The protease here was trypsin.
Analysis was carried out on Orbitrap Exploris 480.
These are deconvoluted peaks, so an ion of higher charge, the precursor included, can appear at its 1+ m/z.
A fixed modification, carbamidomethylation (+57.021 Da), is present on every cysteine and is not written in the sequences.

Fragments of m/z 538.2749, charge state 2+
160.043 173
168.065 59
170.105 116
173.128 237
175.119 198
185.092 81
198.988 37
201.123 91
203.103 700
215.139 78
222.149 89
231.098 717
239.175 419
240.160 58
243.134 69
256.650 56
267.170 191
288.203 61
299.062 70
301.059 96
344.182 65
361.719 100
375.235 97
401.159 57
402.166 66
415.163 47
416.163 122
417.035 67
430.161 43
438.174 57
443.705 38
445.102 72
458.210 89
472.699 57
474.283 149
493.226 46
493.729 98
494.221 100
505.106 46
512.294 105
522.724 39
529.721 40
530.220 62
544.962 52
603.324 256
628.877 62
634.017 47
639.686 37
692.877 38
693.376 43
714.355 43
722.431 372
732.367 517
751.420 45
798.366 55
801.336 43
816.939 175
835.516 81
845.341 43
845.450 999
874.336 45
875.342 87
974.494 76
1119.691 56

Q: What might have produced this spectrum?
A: TELEEWLR
P(correct): 99%

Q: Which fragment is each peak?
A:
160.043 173 unknown
168.065 59 unknown
170.105 116 unknown
173.128 237 unknown
175.119 198 y(1)
185.092 81 unknown
198.988 37 unknown
201.123 91 unknown
203.103 700 a(2)
215.139 78 int EL-CO
222.149 89 unknown
231.098 717 b(2)
239.175 419 unknown
240.160 58 unknown
243.134 69 int EL
256.650 56 unknown
267.170 191 unknown
288.203 61 y(2)
299.062 70 unknown
301.059 96 unknown
344.182 65 b(3)
361.719 100 unknown
375.235 97 unknown
401.159 57 unknown
402.166 66 unknown
415.163 47 unknown
416.163 122 unknown
417.035 67 unknown
430.161 43 unknown
438.174 57 unknown
443.705 38 unknown
445.102 72 unknown
458.210 89 unknown
472.699 57 unknown
474.283 149 y(3)
493.226 46 unknown
493.729 98 unknown
494.221 100 unknown
505.106 46 unknown
512.294 105 unknown
522.724 39 unknown
529.721 40 unknown
530.220 62 unknown
544.962 52 unknown
603.324 256 y(4)
628.877 62 unknown
634.017 47 unknown
639.686 37 unknown
692.877 38 unknown
693.376 43 unknown
714.355 43 y(5)-H2O
722.431 372 unknown
732.367 517 y(5)
751.420 45 unknown
798.366 55 unknown
801.336 43 unknown
816.939 175 unknown
835.516 81 unknown
845.341 43 unknown
845.450 999 y(6)
874.336 45 unknown
875.342 87 unknown
974.494 76 y(7)
1119.691 56 unknown

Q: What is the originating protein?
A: Nibrin (NBN, O60934), residues 717 to 724.

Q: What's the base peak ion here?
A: The peak at m/z 845.450 is assigned to y(6), which represents the last 6 residues (LEEWLR), charge 1+.

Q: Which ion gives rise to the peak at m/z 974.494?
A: m/z 974.494 is assigned as y(7), that is, the last 7 residues (ELEEWLR), charge 1+.